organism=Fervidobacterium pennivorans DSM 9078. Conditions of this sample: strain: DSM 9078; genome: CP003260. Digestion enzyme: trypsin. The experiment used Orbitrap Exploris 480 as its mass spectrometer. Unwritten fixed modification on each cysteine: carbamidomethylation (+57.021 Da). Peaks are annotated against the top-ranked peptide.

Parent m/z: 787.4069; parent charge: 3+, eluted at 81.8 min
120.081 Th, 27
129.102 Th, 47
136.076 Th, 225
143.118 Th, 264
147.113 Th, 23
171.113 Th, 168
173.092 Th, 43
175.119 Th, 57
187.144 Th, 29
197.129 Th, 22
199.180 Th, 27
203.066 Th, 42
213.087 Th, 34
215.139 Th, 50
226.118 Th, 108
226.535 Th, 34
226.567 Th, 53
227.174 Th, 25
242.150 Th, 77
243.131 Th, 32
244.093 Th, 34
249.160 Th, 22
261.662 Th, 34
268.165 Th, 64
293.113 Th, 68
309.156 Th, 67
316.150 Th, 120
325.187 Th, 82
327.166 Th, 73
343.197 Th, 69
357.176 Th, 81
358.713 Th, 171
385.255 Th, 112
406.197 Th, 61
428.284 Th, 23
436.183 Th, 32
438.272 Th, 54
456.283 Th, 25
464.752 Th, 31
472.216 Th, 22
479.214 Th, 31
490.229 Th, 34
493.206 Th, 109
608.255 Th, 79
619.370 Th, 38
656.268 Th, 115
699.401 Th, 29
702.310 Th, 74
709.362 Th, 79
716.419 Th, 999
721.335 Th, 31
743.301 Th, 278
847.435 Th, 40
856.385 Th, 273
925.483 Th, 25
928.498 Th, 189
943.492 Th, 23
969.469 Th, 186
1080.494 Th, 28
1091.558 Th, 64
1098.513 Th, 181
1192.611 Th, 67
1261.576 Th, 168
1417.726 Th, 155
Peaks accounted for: y1 +R (175.119) | y3 +PI (385.255) | y4++ +H (261.662) | y5 +P (619.370) | y6 +P (716.419) | y6++ (358.713) | y8 +PD (928.498) | y8++ (464.752) | y9 +Y (1091.558) | y10 +T (1192.611) | y12 +PQ (1417.726) | y12++ (709.362) | b2 +GI (171.113) | b3 +A (242.150) | b4 +T (343.197) | b5 +L (456.283) | b9 (943.492) | b4-H2O (325.187) | b5-H2O (438.272) | b9-H2O (925.483) | a2 (143.118) | a5 (428.284) | internal AT (173.092) | internal TL-CO (187.144) | internal TL-H2O (197.129) | internal LL-CO (199.180) | internal PD (213.087) | internal TL (215.139) | internal PQ (226.118) | internal LL (227.174) | internal EN (244.093) | internal PQT-H2O (309.156) | internal PQT (327.166) | internal LEN (357.176) | internal PQTY (490.229) | internal PQTYPD (702.310) | imm(Y) (136.076)
Top candidate: GIATLLENMPQTYPDPPHPIR [0.99]
Molecular formula: C106H166N28O31S; Theoretical neutral mass: 2359.1995 Da; Mass error: -0.2 ppm; Matched intensity: 63%; Backbone bonds with an ion: 13 of 20; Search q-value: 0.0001; Protein's organism: Fervidobacterium pennivorans; Precursor neutral mass: 2359.199 Da; Stretches of unproven order: G1-I2, L6-M9, P10-Q11, P14-D15, P19-I20